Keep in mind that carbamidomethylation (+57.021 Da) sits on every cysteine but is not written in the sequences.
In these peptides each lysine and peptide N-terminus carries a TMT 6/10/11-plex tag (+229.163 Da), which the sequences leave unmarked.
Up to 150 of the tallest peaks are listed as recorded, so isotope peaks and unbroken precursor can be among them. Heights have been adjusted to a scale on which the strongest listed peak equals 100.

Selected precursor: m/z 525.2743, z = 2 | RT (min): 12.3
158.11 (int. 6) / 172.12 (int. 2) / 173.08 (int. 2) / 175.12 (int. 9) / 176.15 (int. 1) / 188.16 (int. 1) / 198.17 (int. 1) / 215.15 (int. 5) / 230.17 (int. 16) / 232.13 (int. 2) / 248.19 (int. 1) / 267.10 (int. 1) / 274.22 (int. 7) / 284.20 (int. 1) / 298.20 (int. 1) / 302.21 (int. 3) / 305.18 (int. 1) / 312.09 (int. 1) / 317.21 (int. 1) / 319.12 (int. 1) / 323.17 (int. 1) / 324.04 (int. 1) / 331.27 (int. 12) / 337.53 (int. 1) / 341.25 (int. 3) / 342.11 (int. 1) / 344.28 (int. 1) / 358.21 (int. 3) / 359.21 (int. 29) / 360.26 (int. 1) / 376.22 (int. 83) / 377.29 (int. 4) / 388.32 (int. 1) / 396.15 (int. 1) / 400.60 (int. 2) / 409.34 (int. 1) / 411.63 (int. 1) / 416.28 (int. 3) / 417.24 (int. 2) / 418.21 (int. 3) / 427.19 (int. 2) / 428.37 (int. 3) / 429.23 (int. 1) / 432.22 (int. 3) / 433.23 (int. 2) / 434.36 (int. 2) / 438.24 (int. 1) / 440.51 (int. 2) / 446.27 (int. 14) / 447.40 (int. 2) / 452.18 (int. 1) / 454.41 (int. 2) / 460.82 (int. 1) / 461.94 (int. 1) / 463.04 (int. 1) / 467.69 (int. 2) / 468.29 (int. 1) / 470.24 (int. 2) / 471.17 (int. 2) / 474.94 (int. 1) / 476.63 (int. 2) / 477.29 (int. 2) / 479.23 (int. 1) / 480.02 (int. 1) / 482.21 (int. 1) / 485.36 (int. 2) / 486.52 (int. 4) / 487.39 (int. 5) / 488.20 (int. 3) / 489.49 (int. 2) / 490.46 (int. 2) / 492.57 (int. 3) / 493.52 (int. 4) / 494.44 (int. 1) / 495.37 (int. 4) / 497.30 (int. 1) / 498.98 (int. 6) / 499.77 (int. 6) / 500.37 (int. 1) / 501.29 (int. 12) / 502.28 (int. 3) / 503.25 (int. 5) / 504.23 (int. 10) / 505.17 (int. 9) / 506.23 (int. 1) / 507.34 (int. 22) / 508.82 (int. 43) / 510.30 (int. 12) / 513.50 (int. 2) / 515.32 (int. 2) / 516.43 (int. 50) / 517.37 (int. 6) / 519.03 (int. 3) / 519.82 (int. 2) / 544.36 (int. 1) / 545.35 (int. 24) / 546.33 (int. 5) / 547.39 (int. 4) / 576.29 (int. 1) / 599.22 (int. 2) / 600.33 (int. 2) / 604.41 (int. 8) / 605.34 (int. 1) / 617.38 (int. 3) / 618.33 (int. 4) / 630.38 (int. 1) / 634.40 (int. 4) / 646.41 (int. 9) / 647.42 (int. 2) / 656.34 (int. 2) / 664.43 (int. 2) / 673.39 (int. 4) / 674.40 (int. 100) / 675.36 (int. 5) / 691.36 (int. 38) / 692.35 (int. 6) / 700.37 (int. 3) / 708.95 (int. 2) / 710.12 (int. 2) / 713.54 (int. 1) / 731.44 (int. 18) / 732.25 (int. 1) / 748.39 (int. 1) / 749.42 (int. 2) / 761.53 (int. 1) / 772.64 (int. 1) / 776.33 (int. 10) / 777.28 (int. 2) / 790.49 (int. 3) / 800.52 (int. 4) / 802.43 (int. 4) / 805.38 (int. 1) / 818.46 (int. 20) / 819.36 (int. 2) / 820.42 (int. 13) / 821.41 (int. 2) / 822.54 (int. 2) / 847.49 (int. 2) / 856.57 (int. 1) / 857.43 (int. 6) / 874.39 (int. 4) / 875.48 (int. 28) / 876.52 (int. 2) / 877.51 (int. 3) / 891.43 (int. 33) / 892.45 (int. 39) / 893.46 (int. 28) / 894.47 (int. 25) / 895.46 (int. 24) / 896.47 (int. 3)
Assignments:
mz,ion
674.40,b4
376.22,y4
516.43,precursor-18^2+
691.36,y7
359.21,b1
875.48,b7
545.35,b3
818.46,b6
731.44,b5
446.27,b2
331.27,a1
646.41,a4
175.12,y1
604.41,y6
692.35,y7 isotope
857.43,b7-18
158.11,y1-17
215.15,y2-17
675.36,b4 isotope
546.33,b3 isotope
377.29,y4 isotope
673.39,y7-18
800.52,b6-18
358.21,y4-18
790.49,a6
418.21,a2
302.21,y3-17
876.52,b7 isotope
819.36,b6 isotope
447.40,b2 isotope
732.25,b5 isotope
605.34,y6 isotope
360.26,b1 isotope
Proposed sequence: ESVEGSGR
Confidence: 99%
Elemental formula: C39[13C]4H73N12[15N]O17
Precursor error: -1.1 ppm
Matched intensity: 50%
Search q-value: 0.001
Taxon: Mus musculus
Measured neutral mass: 1048.534 Da

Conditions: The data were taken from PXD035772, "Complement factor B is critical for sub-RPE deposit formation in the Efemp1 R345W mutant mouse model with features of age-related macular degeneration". Sample species: Mus musculus. Proteins were cut into peptides with trypsin. Instrument = Orbitrap Fusion Lumos; fragmentation = CID. Fragment m/z values are accurate only to about 0.5.